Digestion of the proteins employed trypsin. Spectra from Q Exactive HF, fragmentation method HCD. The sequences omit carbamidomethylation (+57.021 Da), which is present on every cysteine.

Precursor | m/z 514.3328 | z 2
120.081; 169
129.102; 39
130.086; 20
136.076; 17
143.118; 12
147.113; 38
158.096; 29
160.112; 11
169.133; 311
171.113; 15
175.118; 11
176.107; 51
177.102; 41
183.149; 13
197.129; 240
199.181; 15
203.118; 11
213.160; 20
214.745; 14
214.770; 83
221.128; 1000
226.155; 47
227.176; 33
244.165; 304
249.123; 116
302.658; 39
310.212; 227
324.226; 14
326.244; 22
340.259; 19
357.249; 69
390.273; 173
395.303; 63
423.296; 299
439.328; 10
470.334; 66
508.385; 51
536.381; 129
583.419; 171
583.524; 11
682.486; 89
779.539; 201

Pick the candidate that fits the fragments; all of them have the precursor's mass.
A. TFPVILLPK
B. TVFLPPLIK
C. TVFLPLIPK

A fits best.

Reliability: near certain
Fragment ions:
120.08 → imm. F
129.10 → y1-H2O
130.09 → y1-NH3
147.11 → y1
169.13 → PV-CO internal
197.13 → PV internal
199.18 → IL-CO internal
213.16 → VI internal
221.13 → a2
226.16 → y2-H2O
227.18 → IL internal
244.17 → y2
249.12 → b2
310.21 → PVI internal
324.23 → LLP internal
326.24 → VIL internal
340.26 → ILL internal
357.25 → y3
390.27 → y7++
423.30 → PVIL internal
439.33 → VILL internal
470.33 → y4
536.38 → PVILL internal
583.42 → y5
682.49 → y6
779.54 → y7